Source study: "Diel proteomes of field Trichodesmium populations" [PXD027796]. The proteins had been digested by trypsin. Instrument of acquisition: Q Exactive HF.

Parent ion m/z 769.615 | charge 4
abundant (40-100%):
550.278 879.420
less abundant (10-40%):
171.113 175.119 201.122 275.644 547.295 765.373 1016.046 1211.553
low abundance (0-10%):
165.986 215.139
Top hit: AVYEC[+57.0215]LRGGLDFTKDDENINSQPFMR (60%); or something else (40%)
Neutral mass: 3074.431 Da
Assigned peaks:
| m/z | ion |
|---|---|
| 171.113 | b2 |
| 175.119 | y1 |
| 275.644 | y4++ |
| 550.278 | y4 |
| 765.373 | y6 |
| 879.420 | y7 |